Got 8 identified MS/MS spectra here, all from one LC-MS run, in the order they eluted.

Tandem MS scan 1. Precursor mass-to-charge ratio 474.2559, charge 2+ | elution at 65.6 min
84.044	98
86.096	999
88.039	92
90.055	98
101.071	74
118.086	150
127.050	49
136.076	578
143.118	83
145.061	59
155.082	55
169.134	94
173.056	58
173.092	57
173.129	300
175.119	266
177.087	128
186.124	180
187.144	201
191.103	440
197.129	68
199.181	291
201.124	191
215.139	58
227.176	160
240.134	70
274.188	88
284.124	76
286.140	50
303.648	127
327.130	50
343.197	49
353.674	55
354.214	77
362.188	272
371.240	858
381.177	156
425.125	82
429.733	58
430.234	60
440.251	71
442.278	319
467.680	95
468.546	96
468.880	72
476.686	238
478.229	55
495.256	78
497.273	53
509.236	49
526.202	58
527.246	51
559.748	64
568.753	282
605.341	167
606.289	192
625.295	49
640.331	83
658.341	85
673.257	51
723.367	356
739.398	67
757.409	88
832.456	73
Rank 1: SLADGTIVTA - 90%
Precursor error: +0.1 ppm
Intensity explained: 26%
Cleavages seen: 4 of 9
Protein's organism: Homo sapiens
Peak assignments:
84.044	98	?
86.096	999	imm(L/I)
88.039	92	imm(D)
90.055	98	y(1)
101.071	74	?
118.086	150	?
127.050	49	?
136.076	578	?
143.118	83	?
145.061	59	?
155.082	55	?
169.134	94	?
173.056	58	?
173.092	57	y(2)-H2O
173.129	300	a(2)
175.119	266	?
177.087	128	?
186.124	180	?
187.144	201	?
191.103	440	y(2)
197.129	68	?
199.181	291	?
201.124	191	b(2)
215.139	58	?
227.176	160	?
240.134	70	?
274.188	88	?
284.124	76	?
286.140	50	?
303.648	127	?
327.130	50	?
343.197	49	?
353.674	55	?
354.214	77	?
362.188	272	?
371.240	858	?
381.177	156	?
425.125	82	?
429.733	58	?
430.234	60	?
440.251	71	?
442.278	319	?
467.680	95	?
468.546	96	?
468.880	72	?
476.686	238	?
478.229	55	?
495.256	78	?
497.273	53	?
509.236	49	?
526.202	58	?
527.246	51	b(6)-H2O
559.748	64	?
568.753	282	?
605.341	167	?
606.289	192	?
625.295	49	?
640.331	83	b(7)-H2O
658.341	85	b(7)
673.257	51	?
723.367	356	?
739.398	67	b(8)-H2O
757.409	88	b(8)
832.456	73	?

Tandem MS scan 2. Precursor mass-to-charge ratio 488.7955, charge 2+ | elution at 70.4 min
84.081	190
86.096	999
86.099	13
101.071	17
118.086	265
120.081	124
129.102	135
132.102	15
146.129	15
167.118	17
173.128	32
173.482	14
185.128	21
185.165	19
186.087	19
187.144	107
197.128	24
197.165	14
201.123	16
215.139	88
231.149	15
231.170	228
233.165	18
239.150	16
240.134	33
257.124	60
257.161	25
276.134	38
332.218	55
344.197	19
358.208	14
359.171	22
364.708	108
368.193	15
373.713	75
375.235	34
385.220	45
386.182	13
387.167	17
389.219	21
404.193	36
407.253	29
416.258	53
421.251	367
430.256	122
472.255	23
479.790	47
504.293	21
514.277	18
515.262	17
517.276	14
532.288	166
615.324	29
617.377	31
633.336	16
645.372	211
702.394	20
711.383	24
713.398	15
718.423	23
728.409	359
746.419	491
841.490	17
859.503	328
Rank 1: KQGAFITLV - 99%
Precursor error: +1.2 ppm
Intensity explained: 87%
Cleavages seen: 6 of 8
Protein's organism: Homo sapiens
Peak assignments:
84.081	190	imm(K-NH3)
86.096	999	imm(L/I)
86.099	13	?
101.071	17	imm(Q)
118.086	265	y(1)
120.081	124	imm(F)
129.102	135	?
132.102	15	?
146.129	15	?
167.118	17	?
173.128	32	?
173.482	14	?
185.128	21	?
185.165	19	?
186.087	19	QG internal
187.144	107	IT-CO internal
197.128	24	IT-H2O internal
197.165	14	?
201.123	16	?
215.139	88	IT internal
231.149	15	?
231.170	228	y(2)
233.165	18	?
239.150	16	b(2)-H2O
240.134	33	b(2)-NH3
257.124	60	QGA internal
257.161	25	b(2)
276.134	38	GAF internal
332.218	55	y(3)
344.197	19	?
358.208	14	?
359.171	22	?
364.708	108	b(7)-H2O++
368.193	15	b(4)-NH3
373.713	75	b(7)++
375.235	34	?
385.220	45	b(4)
386.182	13	?
387.167	17	?
389.219	21	GAFI internal
404.193	36	QGAF internal
407.253	29	?
416.258	53	?
421.251	367	b(8)-H2O++
430.256	122	b(8)++
472.255	23	?
479.790	47	parent-H2O++
504.293	21	a(5)
514.277	18	b(5)-H2O
515.262	17	b(5)-NH3
517.276	14	?
532.288	166	b(5)
615.324	29	?
617.377	31	a(6)
633.336	16	?
645.372	211	b(6)
702.394	20	?
711.383	24	?
713.398	15	?
718.423	23	a(7)
728.409	359	b(7)-H2O
746.419	491	b(7)
841.490	17	b(8)-H2O
859.503	328	b(8)

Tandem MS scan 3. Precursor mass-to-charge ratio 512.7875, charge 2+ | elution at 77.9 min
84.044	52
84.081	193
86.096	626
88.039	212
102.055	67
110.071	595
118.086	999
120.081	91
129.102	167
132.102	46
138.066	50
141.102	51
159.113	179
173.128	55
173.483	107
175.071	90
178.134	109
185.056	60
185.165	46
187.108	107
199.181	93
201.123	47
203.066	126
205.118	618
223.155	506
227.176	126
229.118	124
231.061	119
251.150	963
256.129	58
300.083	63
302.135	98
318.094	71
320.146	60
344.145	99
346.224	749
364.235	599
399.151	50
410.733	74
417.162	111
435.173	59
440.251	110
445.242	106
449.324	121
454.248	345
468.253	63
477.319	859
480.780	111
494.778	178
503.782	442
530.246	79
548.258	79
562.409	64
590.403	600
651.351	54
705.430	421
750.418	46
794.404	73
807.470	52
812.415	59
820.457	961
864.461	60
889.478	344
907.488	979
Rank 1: HLLILDDSV - 99%
Precursor error: +0.4 ppm
Intensity explained: 86%
Cleavages seen: 7 of 8
Protein's organism: Homo sapiens
Peak assignments:
84.044	52	?
84.081	193	?
86.096	626	imm(L/I)
88.039	212	imm(D)
102.055	67	?
110.071	595	imm(H)
118.086	999	y(1)
120.081	91	?
129.102	167	?
132.102	46	?
138.066	50	?
141.102	51	?
159.113	179	?
173.128	55	?
173.483	107	?
175.071	90	DS-CO internal
178.134	109	?
185.056	60	DS-H2O internal
185.165	46	?
187.108	107	y(2)-H2O
199.181	93	LL-CO internal
201.123	47	LD-CO internal
203.066	126	DS internal
205.118	618	y(2)
223.155	506	a(2)
227.176	126	LL internal
229.118	124	LD internal
231.061	119	DD internal
251.150	963	b(2)
256.129	58	?
300.083	63	DDS-H2O internal
302.135	98	y(3)-H2O
318.094	71	DDS internal
320.146	60	y(3)
344.145	99	LDD internal
346.224	749	b(3)-H2O
364.235	599	b(3)
399.151	50	?
410.733	74	b(7)++
417.162	111	y(4)-H2O
435.173	59	y(4)
440.251	110	?
445.242	106	b(8)-H2O++
449.324	121	a(4)
454.248	345	b(8)++
468.253	63	?
477.319	859	b(4)
480.780	111	?
494.778	178	?
503.782	442	parent-H2O++
530.246	79	y(5)-H2O
548.258	79	y(5)
562.409	64	a(5)
590.403	600	b(5)
651.351	54	?
705.430	421	b(6)
750.418	46	?
794.404	73	?
807.470	52	?
812.415	59	?
820.457	961	b(7)
864.461	60	?
889.478	344	b(8)-H2O
907.488	979	b(8)

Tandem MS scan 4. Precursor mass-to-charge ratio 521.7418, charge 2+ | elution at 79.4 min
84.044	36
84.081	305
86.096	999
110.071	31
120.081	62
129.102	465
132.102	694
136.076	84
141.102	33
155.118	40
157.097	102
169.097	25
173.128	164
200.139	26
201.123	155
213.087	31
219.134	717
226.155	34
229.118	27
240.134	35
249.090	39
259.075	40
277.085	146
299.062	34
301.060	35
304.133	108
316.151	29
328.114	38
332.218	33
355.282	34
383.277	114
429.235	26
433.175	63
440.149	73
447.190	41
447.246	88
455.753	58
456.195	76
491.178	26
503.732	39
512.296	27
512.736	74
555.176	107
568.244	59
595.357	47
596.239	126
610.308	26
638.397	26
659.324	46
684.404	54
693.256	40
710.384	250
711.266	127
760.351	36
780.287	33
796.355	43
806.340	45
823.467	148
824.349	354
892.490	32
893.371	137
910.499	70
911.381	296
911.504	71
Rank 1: GVM(ox)EYDLSL - 99%
Precursor error: +0.2 ppm
Intensity explained: 73%
Cleavages seen: 7 of 8
Protein's organism: Homo sapiens
Peak assignments:
84.044	36	imm(E-H2O)
84.081	305	?
86.096	999	imm(L/I)
110.071	31	?
120.081	62	?
129.102	465	a(2)
132.102	694	y(1)
136.076	84	imm(Y)
141.102	33	?
155.118	40	?
157.097	102	b(2)
169.097	25	?
173.128	164	?
200.139	26	?
201.123	155	y(2)-H2O
213.087	31	?
219.134	717	y(2)
226.155	34	?
229.118	27	DL internal
240.134	35	b(3)-CH4SO
249.090	39	M(ox)E-CO internal
259.075	40	M(ox)E-H2O internal
277.085	146	M(ox)E internal
299.062	34	?
301.060	35	?
304.133	108	b(3)
316.151	29	DLS internal
328.114	38	?
332.218	33	y(3)
355.282	34	?
383.277	114	?
429.235	26	y(4)-H2O
433.175	63	b(4)
440.149	73	M(ox)EY internal
447.190	41	?
447.246	88	y(4)
455.753	58	?
456.195	76	?
491.178	26	?
503.732	39	?
512.296	27	?
512.736	74	parent-H2O++
555.176	107	M(ox)EYD internal
568.244	59	a(5)
595.357	47	?
596.239	126	b(5)
610.308	26	y(5)
638.397	26	?
659.324	46	?
684.404	54	?
693.256	40	b(6)-H2O
710.384	250	?
711.266	127	b(6)
760.351	36	b(7)-CH4SO
780.287	33	?
796.355	43	a(7)
806.340	45	b(7)-H2O
823.467	148	?
824.349	354	b(7)
892.490	32	?
893.371	137	b(8)-H2O
910.499	70	?
911.381	296	b(8)
911.504	71	?

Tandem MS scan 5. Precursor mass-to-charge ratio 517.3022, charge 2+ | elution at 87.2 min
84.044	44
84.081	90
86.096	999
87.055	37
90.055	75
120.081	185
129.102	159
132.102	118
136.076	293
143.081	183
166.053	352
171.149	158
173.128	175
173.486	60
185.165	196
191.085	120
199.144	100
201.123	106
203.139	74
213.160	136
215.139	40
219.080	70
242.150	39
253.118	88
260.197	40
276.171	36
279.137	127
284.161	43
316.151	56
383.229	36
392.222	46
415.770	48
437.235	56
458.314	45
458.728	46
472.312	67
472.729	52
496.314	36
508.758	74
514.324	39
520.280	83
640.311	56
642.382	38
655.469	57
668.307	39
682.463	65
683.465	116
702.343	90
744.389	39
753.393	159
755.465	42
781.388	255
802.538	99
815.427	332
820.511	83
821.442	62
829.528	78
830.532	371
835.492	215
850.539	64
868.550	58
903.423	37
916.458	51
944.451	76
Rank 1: VLTSIQLLM(ox) - 99%
Precursor error: +0.9 ppm
Intensity explained: 33%
Cleavages seen: 5 of 8
Protein's organism: Homo sapiens
Peak assignments:
84.044	44	imm(Q-NH3)
84.081	90	?
86.096	999	imm(L/I)
87.055	37	?
90.055	75	?
120.081	185	?
129.102	159	?
132.102	118	?
136.076	293	?
143.081	183	?
166.053	352	y(1)
171.149	158	?
173.128	175	?
173.486	60	?
185.165	196	a(2)
191.085	120	?
199.144	100	?
201.123	106	?
203.139	74	?
213.160	136	b(2)
215.139	40	y(2)-CH4SO
219.080	70	?
242.150	39	?
253.118	88	?
260.197	40	?
276.171	36	?
279.137	127	y(2)
284.161	43	?
316.151	56	?
383.229	36	b(4)-H2O
392.222	46	y(3)
415.770	48	?
437.235	56	?
458.314	45	?
458.728	46	?
472.312	67	?
472.729	52	?
496.314	36	b(5)-H2O
508.758	74	?
514.324	39	b(5)
520.280	83	y(4)
640.311	56	?
642.382	38	b(6)
655.469	57	?
668.307	39	?
682.463	65	?
683.465	116	?
702.343	90	?
744.389	39	?
753.393	159	?
755.465	42	b(7)
781.388	255	?
802.538	99	?
815.427	332	?
820.511	83	?
821.442	62	y(7)
829.528	78	?
830.532	371	?
835.492	215	?
850.539	64	b(8)-H2O
868.550	58	b(8)
903.423	37	?
916.458	51	?
944.451	76	?

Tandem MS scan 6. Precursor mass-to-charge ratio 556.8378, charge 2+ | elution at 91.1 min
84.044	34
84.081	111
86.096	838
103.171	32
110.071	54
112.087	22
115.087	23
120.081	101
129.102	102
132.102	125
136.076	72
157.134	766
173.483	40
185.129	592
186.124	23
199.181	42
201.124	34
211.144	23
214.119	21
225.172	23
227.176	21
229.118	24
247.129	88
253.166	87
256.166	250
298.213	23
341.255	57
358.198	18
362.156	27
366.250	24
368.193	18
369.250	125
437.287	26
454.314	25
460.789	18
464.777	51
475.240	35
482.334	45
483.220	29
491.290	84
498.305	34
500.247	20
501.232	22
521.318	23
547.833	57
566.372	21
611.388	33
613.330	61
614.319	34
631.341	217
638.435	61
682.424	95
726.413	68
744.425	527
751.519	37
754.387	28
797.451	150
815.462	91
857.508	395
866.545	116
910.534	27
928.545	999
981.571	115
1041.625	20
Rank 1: ALALIRLDDL - 99%
Precursor error: +0.8 ppm
Intensity explained: 82%
Cleavages seen: 9 of 9
Protein's organism: Homo sapiens
Peak assignments:
84.044	34	?
84.081	111	?
86.096	838	imm(L/I)
103.171	32	?
110.071	54	?
112.087	22	imm(R-NH3)
115.087	23	?
120.081	101	?
129.102	102	?
132.102	125	y(1)
136.076	72	?
157.134	766	a(2)
173.483	40	?
185.129	592	b(2)
186.124	23	?
199.181	42	LI-CO internal
201.124	34	?
211.144	23	?
214.119	21	?
225.172	23	?
227.176	21	LI internal
229.118	24	y(2)-H2O
247.129	88	y(2)
253.166	87	?
256.166	250	b(3)
298.213	23	LAL internal
341.255	57	a(4)
358.198	18	?
362.156	27	y(3)
366.250	24	?
368.193	18	?
369.250	125	b(4)
437.287	26	?
454.314	25	ALIR internal
460.789	18	?
464.777	51	y(8)++
475.240	35	y(4)
482.334	45	b(5)
483.220	29	?
491.290	84	b(9)++
498.305	34	IRLD internal
500.247	20	RLDD internal
501.232	22	?
521.318	23	y(9)++
547.833	57	parent-H2O++
566.372	21	?
611.388	33	?
613.330	61	y(5)-H2O
614.319	34	y(5)-NH3
631.341	217	y(5)
638.435	61	b(6)
682.424	95	?
726.413	68	y(6)-H2O
744.425	527	y(6)
751.519	37	b(7)
754.387	28	?
797.451	150	?
815.462	91	?
857.508	395	y(7)
866.545	116	b(8)
910.534	27	y(8)-H2O
928.545	999	y(8)
981.571	115	b(9)
1041.625	20	y(9)

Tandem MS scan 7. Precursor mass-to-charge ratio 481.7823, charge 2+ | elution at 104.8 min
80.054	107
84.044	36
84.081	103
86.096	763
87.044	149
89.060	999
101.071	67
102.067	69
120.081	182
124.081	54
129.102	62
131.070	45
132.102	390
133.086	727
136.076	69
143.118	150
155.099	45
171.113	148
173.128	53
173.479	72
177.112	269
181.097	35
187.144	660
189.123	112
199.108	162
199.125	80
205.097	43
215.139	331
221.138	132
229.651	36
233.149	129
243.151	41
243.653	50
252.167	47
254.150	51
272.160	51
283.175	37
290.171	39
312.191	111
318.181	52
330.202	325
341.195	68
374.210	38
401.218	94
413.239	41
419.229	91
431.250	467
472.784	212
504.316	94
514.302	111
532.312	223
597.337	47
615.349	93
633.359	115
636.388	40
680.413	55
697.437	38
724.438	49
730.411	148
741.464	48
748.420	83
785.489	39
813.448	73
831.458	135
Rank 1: TLFGLTPTL - 98%
Precursor error: +1.7 ppm
Intensity explained: 56%
Cleavages seen: 6 of 8
Protein's organism: Homo sapiens
Peak assignments:
80.054	107	?
84.044	36	?
84.081	103	?
86.096	763	imm(L/I)
87.044	149	?
89.060	999	?
101.071	67	?
102.067	69	?
120.081	182	imm(F)
124.081	54	?
129.102	62	?
131.070	45	?
132.102	390	y(1)
133.086	727	?
136.076	69	?
143.118	150	GL-CO internal
155.099	45	?
171.113	148	GL internal
173.128	53	?
173.479	72	?
177.112	269	?
181.097	35	TP-H2O internal
187.144	660	a(2)
189.123	112	?
199.108	162	TP internal
199.125	80	?
205.097	43	FG internal
215.139	331	b(2)
221.138	132	?
229.651	36	?
233.149	129	y(2)
243.151	41	?
243.653	50	?
252.167	47	?
254.150	51	GLT-H2O internal
272.160	51	GLT internal
283.175	37	?
290.171	39	?
312.191	111	y(3)-H2O
318.181	52	LFG internal
330.202	325	y(3)
341.195	68	?
374.210	38	?
401.218	94	b(4)-H2O
413.239	41	y(4)-H2O
419.229	91	b(4)
431.250	467	y(4)
472.784	212	?
504.316	94	a(5)
514.302	111	b(5)-H2O
532.312	223	b(5)
597.337	47	?
615.349	93	b(6)-H2O
633.359	115	b(6)
636.388	40	?
680.413	55	?
697.437	38	?
724.438	49	?
730.411	148	b(7)
741.464	48	?
748.420	83	y(7)
785.489	39	?
813.448	73	b(8)-H2O
831.458	135	b(8)

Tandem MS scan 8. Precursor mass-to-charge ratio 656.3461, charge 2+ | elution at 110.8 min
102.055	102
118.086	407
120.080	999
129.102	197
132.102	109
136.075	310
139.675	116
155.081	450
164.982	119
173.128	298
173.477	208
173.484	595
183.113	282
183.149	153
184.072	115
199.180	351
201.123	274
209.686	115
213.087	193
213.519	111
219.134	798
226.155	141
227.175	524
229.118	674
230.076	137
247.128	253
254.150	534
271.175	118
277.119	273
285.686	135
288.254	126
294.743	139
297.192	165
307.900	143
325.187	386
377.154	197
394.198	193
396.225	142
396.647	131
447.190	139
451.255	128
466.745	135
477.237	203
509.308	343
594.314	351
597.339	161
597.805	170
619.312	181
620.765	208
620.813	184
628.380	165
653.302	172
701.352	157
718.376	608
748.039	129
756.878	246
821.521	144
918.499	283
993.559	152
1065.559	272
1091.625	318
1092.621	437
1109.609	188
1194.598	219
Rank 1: LLDNYVSLFEV - 99%
Precursor error: +1.4 ppm
Intensity explained: 37%
Cleavages seen: 6 of 10
Protein's organism: Homo sapiens
Peak assignments:
102.055	102	imm(E)
118.086	407	y(1)
120.080	999	imm(F)
129.102	197	?
132.102	109	?
136.075	310	imm(Y)
139.675	116	?
155.081	450	?
164.982	119	?
173.128	298	?
173.477	208	?
173.484	595	?
183.113	282	?
183.149	153	?
184.072	115	?
199.180	351	a(2)
201.123	274	?
209.686	115	?
213.087	193	?
213.519	111	?
219.134	798	?
226.155	141	?
227.175	524	b(2)
229.118	674	y(2)-H2O
230.076	137	?
247.128	253	y(2)
254.150	534	?
271.175	118	?
277.119	273	?
285.686	135	?
288.254	126	?
294.743	139	?
297.192	165	?
307.900	143	?
325.187	386	?
377.154	197	?
394.198	193	y(3)
396.225	142	?
396.647	131	?
447.190	139	?
451.255	128	?
466.745	135	?
477.237	203	SLFE internal
509.308	343	?
594.314	351	y(5)
597.339	161	?
597.805	170	?
619.312	181	b(5)
620.765	208	?
620.813	184	?
628.380	165	?
653.302	172	?
701.352	157	b(6)-NH3
718.376	608	b(6)
748.039	129	?
756.878	246	?
821.521	144	?
918.499	283	b(8)
993.559	152	?
1065.559	272	b(9)
1091.625	318	?
1092.621	437	?
1109.609	188	?
1194.598	219	b(10)

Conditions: Material from Homo sapiens was analysed. Experimental condition: run type: fraction series; strain: SK-N-MC expressing HLA-A*02:01; material: cells; health: Ewing sarcoma; treatment: interferon gamma; dose: 100 IU/mL; time: 24 h; extract: HLA class I peptides (bb7.2 immunoprecipitation); fraction: 6. Enzyme: none (no digestion step). Run on Orbitrap Fusion, fragmented with HCD.